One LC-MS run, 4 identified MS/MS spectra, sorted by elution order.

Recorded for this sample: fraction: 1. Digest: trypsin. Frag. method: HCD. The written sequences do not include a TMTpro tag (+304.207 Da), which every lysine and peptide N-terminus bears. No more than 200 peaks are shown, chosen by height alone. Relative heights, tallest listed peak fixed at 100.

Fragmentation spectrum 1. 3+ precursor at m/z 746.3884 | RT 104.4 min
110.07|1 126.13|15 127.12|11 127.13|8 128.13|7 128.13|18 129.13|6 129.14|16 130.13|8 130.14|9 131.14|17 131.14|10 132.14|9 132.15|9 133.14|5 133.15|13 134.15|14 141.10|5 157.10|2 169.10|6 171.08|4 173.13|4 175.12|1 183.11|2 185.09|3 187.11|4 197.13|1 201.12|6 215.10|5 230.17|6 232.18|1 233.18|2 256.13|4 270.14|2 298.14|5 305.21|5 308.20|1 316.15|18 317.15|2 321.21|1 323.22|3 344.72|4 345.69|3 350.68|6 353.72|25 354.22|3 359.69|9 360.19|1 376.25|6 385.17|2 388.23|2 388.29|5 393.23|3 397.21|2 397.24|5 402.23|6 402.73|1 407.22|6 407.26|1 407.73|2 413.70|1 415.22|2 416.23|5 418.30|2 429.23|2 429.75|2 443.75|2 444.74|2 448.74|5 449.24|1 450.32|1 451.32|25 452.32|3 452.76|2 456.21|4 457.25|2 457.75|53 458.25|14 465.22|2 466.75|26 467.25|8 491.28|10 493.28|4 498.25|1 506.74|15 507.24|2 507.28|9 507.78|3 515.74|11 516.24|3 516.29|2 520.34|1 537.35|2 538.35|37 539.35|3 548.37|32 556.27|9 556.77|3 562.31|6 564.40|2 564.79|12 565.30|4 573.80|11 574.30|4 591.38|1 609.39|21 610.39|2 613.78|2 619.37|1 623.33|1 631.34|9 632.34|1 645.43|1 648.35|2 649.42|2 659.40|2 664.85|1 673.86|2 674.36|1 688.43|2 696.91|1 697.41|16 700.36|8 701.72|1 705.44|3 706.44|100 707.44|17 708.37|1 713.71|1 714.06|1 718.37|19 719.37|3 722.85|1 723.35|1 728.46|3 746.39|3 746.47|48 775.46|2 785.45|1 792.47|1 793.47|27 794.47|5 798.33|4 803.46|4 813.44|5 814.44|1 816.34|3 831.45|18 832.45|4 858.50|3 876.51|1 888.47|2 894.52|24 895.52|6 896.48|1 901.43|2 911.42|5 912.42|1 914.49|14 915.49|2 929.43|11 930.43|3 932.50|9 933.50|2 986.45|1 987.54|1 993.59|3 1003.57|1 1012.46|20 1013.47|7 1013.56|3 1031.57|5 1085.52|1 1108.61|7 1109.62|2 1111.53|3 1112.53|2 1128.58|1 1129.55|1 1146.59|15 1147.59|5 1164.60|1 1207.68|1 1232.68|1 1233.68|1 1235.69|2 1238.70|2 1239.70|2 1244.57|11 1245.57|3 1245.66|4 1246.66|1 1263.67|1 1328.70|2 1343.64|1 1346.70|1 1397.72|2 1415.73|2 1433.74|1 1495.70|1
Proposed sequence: ADAS(+79.97)SLTVDVTSPASK
Probability correct: 95%
Mods: phosphorylation on S4
Intensity explained: 61%
Ions assigned:
451.32,y1
538.35,y2
609.39,y3
706.44,y4
353.72,y4 2+
793.47,y5
397.24,y5 2+
894.52,y6
993.59,y7
1108.61,y8
1207.68,y9
376.25,b1
491.28,b2
562.31,b3
816.34,b5
929.43,b6
1129.55,b8
1244.57,b9
1343.64,b10
520.34,y2-H2O
591.38,y3-H2O
688.43,y4-H2O
344.72,y4-H2O 2+
775.46,y5-H2O
388.23,y5-H2O 2+
876.51,y6-H2O
631.34,b4-H3PO4
718.37,b5-H3PO4
798.33,b5-H2O
831.45,b6-H3PO4
911.42,b6-H2O
932.50,b7-H3PO4
1012.46,b7-H2O
1031.57,b8-H3PO4
1111.53,b8-H2O
1146.59,b9-H3PO4
1245.66,b10-H3PO4
1346.70,b11-H3PO4
1433.74,b12-H3PO4
901.43,a6
141.10,internal PA-CO
157.10,internal SP-CO
169.10,internal PA
173.13,internal SL-CO
183.11,internal SL-H2O
185.09,internal SP
187.11,internal VD-CO
201.12,internal SL
215.10,internal VD
256.13,internal SPA
298.14,internal TVD-H2O
316.15,internal TVD
415.22,internal TVDV
429.23,internal LTVD
305.21,cleaved tag
126.13,reporter ion
127.12,reporter ion
127.13,reporter ion
128.13,reporter ion
128.13,reporter ion
129.13,reporter ion
129.14,reporter ion
130.13,reporter ion
130.14,reporter ion
131.14,reporter ion
131.14,reporter ion
132.14,reporter ion
132.15,reporter ion
133.14,reporter ion
133.15,reporter ion
134.15,reporter ion
317.15,internal TVD isotope
354.22,y4 2+ isotope
452.32,y1 isotope
539.35,y2 isotope
610.39,y3 isotope
632.34,b4-H3PO4 isotope
707.44,y4 isotope
719.37,b5-H3PO4 isotope
794.47,y5 isotope
832.45,b6-H3PO4 isotope
895.52,y6 isotope
912.42,b6-H2O isotope
930.43,b6 isotope
933.50,b7-H3PO4 isotope
1013.47,b7-H2O isotope
1109.62,y8 isotope
1112.53,b8-H2O isotope
1147.59,b9-H3PO4 isotope
1245.57,b9 isotope
1246.66,b10-H3PO4 isotope

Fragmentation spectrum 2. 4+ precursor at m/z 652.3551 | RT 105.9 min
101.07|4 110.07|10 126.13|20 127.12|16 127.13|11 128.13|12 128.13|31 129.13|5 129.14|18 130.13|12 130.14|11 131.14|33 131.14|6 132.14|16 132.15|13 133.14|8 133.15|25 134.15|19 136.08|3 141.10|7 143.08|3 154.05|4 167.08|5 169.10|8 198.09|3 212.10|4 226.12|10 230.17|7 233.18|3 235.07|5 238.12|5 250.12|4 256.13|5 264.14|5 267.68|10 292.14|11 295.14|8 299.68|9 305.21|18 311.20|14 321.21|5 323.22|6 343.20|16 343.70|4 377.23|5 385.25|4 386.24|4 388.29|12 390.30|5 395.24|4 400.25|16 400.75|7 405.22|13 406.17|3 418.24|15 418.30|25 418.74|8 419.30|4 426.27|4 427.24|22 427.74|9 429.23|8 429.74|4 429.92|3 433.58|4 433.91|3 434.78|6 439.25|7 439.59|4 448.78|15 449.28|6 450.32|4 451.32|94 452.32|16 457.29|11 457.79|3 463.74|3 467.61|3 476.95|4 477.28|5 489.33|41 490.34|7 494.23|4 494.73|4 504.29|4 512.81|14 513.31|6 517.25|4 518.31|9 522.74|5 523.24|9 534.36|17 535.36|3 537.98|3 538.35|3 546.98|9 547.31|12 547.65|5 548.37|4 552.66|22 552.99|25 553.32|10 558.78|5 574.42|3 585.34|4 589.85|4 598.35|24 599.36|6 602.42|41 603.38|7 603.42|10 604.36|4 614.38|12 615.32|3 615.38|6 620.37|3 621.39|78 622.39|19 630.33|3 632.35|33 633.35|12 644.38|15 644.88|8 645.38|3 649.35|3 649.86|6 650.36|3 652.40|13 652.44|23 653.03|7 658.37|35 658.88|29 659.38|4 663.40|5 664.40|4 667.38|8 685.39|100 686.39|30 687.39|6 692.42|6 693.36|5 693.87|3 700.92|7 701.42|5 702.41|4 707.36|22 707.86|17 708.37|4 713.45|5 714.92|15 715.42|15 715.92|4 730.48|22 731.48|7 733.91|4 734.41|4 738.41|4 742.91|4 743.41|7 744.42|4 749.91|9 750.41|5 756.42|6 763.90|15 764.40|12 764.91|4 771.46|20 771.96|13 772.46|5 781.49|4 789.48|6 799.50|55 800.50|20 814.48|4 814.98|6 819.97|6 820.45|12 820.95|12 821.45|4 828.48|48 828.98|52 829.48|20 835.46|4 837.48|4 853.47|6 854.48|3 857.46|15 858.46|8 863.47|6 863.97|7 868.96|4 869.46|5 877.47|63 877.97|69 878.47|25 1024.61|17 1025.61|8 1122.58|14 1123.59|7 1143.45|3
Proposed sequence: IALQS(+79.97)PQPGHIINPASM(+15.99)K
Probability correct: 99%
Mods: phosphorylation on S5 and oxidation on M17
Intensity explained: 76%
Ions assigned:
451.32,y1
598.35,y2
299.68,y2 2+
685.39,y3
343.20,y3 2+
756.42,y4
853.47,y5
427.24,y5 2+
742.91,y11 2+
418.30,b1
489.33,b2
602.42,b3
730.48,b4
1122.58,b7
707.36,b10 2+
763.90,b11 2+
820.45,b12 2+
877.47,b13 2+
534.36,y2-CH4SO
267.68,y2-CH4SO 2+
621.39,y3-CH4SO
667.38,y3-H2O
311.20,y3-CH4SO 2+
692.42,y4-CH4SO
738.41,y4-H2O
789.48,y5-CH4SO
835.46,y5-H2O
395.24,y5-CH4SO 2+
418.24,y5-H2O 2+
733.91,y11-H2O 2+
713.45,b4-NH3
799.50,b5-H3PO4
1024.61,b7-H3PO4
658.37,b10-H3PO4 2+
714.92,b11-H3PO4 2+
771.46,b12-H3PO4 2+
828.48,b13-H3PO4 2+
868.96,b13-NH3 2+
390.30,a1
574.42,a3
141.10,internal PA-CO
169.10,internal PA
212.10,internal NP
226.12,internal PQ
235.07,internal SM(+15.99)
238.12,internal PAS-H2O
256.13,internal PAS
292.14,internal PGH
405.22,internal PGHI
517.25,internal PQPGH
518.31,internal PGHII
630.33,internal PQPGHI
632.35,internal PGHIIN
101.07,Imm-Q
110.07,Imm-H
305.21,cleaved tag
126.13,reporter ion
127.12,reporter ion
127.13,reporter ion
128.13,reporter ion
128.13,reporter ion
129.13,reporter ion
129.14,reporter ion
130.13,reporter ion
130.14,reporter ion
131.14,reporter ion
131.14,reporter ion
132.14,reporter ion
132.15,reporter ion
133.14,reporter ion
133.15,reporter ion
134.15,reporter ion
343.70,y3 2+ isotope
418.74,y5-H2O 2+ isotope
419.30,b1 isotope
427.74,y5 2+ isotope
452.32,y1 isotope
490.34,b2 isotope
535.36,y2-CH4SO isotope
599.36,y2 isotope
603.42,b3 isotope
622.39,y3-CH4SO isotope
633.35,internal PGHIIN isotope
658.88,b10-H3PO4 2+ isotope
659.38,b10-H3PO4 2+ 2nd isotope
686.39,y3 isotope
687.39,y3 2nd isotope
707.86,b10 2+ isotope
708.37,b10 2+ 2nd isotope
715.42,b11-H3PO4 2+ isotope
715.92,b11-H3PO4 2+ 2nd isotope
731.48,b4 isotope
734.41,y11-H2O 2+ isotope
743.41,y11 2+ isotope
764.40,b11 2+ isotope
764.91,b11 2+ 2nd isotope
771.96,b12-H3PO4 2+ isotope
772.46,b12-H3PO4 2+ 2nd isotope
800.50,b5-H3PO4 isotope
820.95,b12 2+ isotope
821.45,b12 2+ 2nd isotope
828.98,b13-H3PO4 2+ isotope
829.48,b13-H3PO4 2+ 2nd isotope
854.48,y5 isotope
869.46,b13-NH3 2+ isotope
877.97,b13 2+ isotope
878.47,b13 2+ 2nd isotope
1025.61,b7-H3PO4 isotope
1123.59,b7 isotope

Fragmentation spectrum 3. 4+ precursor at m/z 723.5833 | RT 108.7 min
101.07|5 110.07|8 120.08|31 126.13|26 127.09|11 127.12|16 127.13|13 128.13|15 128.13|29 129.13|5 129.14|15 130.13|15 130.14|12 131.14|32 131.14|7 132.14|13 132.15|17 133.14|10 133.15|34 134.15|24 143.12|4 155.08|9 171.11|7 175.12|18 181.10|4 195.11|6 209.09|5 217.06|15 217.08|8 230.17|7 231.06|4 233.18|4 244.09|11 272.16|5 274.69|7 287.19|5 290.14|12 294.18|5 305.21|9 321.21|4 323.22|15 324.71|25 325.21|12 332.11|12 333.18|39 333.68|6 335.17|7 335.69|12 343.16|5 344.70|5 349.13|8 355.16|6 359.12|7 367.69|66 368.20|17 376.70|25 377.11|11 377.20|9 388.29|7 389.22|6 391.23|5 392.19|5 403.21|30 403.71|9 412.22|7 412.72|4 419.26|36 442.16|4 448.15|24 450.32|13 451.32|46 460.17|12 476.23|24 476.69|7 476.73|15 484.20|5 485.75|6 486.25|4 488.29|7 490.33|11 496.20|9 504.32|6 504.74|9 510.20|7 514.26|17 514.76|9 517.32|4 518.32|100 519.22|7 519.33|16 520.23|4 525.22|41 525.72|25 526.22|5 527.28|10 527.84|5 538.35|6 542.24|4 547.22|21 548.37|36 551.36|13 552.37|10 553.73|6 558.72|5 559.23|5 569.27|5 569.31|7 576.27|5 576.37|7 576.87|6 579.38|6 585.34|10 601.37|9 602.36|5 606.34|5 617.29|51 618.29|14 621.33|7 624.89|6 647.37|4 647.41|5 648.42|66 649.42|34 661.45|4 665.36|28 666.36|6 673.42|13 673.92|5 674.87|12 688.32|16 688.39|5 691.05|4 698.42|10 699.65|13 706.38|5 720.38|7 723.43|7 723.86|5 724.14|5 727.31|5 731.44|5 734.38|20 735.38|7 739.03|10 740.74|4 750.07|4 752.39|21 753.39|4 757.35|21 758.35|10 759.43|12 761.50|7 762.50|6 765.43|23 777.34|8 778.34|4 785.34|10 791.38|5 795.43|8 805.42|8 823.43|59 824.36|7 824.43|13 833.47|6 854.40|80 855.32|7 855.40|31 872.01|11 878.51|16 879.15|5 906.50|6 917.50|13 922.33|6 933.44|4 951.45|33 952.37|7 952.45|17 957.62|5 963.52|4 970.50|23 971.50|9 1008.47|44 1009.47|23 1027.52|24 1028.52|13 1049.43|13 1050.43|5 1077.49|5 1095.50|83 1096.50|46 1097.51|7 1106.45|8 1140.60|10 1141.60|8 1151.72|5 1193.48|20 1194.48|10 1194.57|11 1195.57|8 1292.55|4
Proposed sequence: NVM(+15.99)SAFGLTDDQVSGPPS(+79.97)APTEDR
Probability correct: 99%
Mods: oxidation on M3 and phosphorylation on S18
Intensity explained: 59%
Ions assigned:
175.12,y1
290.14,y2
520.23,y4
617.29,y5
688.32,y6
855.32,y7
952.37,y8
476.69,y8 2+
1049.43,y9
525.22,y9 2+
1106.45,y10
553.73,y10 2+
1193.48,y11
1292.55,y12
419.26,b1
518.32,b2
665.36,b3
752.39,b4
823.43,b5
970.50,b6
1027.52,b7
1140.60,b8
757.35,y7-H3PO4
854.40,y8-H3PO4
951.45,y9-H3PO4
476.23,y9-H3PO4 2+
1008.47,y10-H3PO4
504.74,y10-H3PO4 2+
1095.50,y11-H3PO4
1194.57,y12-H3PO4
601.37,b3-CH4SO
688.39,b4-CH4SO
734.38,b4-H2O
759.43,b5-CH4SO
805.42,b5-H2O
906.50,b6-CH4SO
963.52,b7-CH4SO
490.33,a2
795.43,a5
127.09,internal GP-CO
143.12,internal GL-CO
155.08,internal GP
171.11,internal GL
195.11,internal PP
217.08,internal TD
231.06,internal DD
244.09,internal DQ
272.16,internal GLT
332.11,internal TDD
343.16,internal DQV
359.12,internal DDQ
389.22,internal AFGL
460.17,internal TDDQ
101.07,Imm-Q
120.08,Imm-F
305.21,cleaved tag
126.13,reporter ion
127.12,reporter ion
127.13,reporter ion
128.13,reporter ion
128.13,reporter ion
129.13,reporter ion
129.14,reporter ion
130.13,reporter ion
130.14,reporter ion
131.14,reporter ion
131.14,reporter ion
132.14,reporter ion
132.15,reporter ion
133.14,reporter ion
133.15,reporter ion
134.15,reporter ion
476.73,y9-H3PO4 2+ isotope
519.33,b2 isotope
525.72,y9 2+ isotope
526.22,y9 2+ 2nd isotope
618.29,y5 isotope
666.36,b3 isotope
735.38,b4-H2O isotope
753.39,b4 isotope
758.35,y7-H3PO4 isotope
824.43,b5 isotope
855.40,y8-H3PO4 isotope
952.45,y9-H3PO4 isotope
971.50,b6 isotope
1009.47,y10-H3PO4 isotope
1028.52,b7 isotope
1050.43,y9 isotope
1096.50,y11-H3PO4 isotope
1097.51,y11-H3PO4 2nd isotope
1141.60,b8 isotope
1194.48,y11 isotope
1195.57,y12-H3PO4 isotope

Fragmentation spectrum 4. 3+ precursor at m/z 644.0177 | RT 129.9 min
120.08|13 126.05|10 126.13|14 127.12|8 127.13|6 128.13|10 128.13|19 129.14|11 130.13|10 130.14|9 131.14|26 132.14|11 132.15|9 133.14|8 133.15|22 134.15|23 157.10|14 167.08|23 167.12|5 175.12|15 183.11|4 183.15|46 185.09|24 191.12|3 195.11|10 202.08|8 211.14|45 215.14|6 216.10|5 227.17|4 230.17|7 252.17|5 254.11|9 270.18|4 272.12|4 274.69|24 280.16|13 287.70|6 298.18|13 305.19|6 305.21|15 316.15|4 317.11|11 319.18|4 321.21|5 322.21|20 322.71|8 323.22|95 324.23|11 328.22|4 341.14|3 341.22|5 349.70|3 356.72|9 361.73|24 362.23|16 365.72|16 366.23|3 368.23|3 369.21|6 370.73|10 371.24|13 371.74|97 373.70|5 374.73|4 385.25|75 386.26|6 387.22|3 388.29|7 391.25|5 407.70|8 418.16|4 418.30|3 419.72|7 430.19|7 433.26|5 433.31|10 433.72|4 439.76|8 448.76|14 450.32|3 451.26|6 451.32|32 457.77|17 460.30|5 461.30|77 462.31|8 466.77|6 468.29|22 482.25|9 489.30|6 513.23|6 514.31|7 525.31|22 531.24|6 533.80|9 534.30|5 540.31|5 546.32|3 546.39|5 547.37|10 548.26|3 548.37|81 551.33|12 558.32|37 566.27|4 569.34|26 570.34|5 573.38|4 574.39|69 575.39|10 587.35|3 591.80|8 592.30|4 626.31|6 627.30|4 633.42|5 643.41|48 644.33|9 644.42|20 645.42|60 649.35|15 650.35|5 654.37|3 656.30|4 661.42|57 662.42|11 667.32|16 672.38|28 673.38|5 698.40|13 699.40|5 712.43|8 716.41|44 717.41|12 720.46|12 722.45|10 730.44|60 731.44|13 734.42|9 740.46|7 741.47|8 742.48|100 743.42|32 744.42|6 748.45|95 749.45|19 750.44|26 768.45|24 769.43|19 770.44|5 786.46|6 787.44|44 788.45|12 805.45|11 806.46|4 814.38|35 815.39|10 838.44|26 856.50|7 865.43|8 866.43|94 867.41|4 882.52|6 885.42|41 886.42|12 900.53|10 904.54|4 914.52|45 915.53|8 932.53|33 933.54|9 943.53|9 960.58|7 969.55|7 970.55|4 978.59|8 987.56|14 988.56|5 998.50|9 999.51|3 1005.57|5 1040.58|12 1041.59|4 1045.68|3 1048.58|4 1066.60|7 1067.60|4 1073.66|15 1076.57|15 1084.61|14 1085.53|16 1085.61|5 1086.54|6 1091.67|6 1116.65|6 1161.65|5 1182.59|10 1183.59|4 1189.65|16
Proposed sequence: GVLSSPSLAFTT(+79.97)PIR
Probability correct: 98%
Mods: phosphorylation on T12
Intensity explained: 44%
Ions assigned:
175.12,y1
385.25,y3
566.27,y4
667.32,y5
814.38,y6
407.70,y6 2+
885.42,y7
998.50,y8
1085.53,y9
1182.59,y10
591.80,y10 2+
362.23,b1
461.30,b2
574.39,b3
661.42,b4
748.45,b5
932.53,b7
1116.65,b9
368.23,y3-NH3
468.29,y4-H3PO4
548.26,y4-H2O
569.34,y5-H3PO4
716.41,y6-H3PO4
787.44,y7-H3PO4
867.41,y7-H2O
900.53,y8-H3PO4
987.56,y9-H3PO4
1084.61,y10-H3PO4
626.31,y11-H2O 2+
730.44,b5-H2O
914.52,b7-H2O
433.31,a2
546.39,a3
633.42,a4
720.46,a5
904.54,a7
254.11,internal SSP-H2O
272.12,internal SSP
280.16,internal PSL-H2O
298.18,internal PSL
369.21,internal PSLA
387.22,internal VLSS
120.08,Imm-F
305.21,cleaved tag
126.13,reporter ion
127.12,reporter ion
127.13,reporter ion
128.13,reporter ion
128.13,reporter ion
129.14,reporter ion
130.13,reporter ion
130.14,reporter ion
131.14,reporter ion
132.14,reporter ion
132.15,reporter ion
133.14,reporter ion
133.15,reporter ion
134.15,reporter ion
386.26,y3 isotope
462.31,b2 isotope
570.34,y5-H3PO4 isotope
575.39,b3 isotope
592.30,y10 2+ isotope
662.42,b4 isotope
717.41,y6-H3PO4 isotope
731.44,b5-H2O isotope
749.45,b5 isotope
788.45,y7-H3PO4 isotope
815.39,y6 isotope
886.42,y7 isotope
915.53,b7-H2O isotope
933.54,b7 isotope
988.56,y9-H3PO4 isotope
999.51,y8 isotope
1085.61,y10-H3PO4 isotope
1086.54,y9 isotope
1183.59,y10 isotope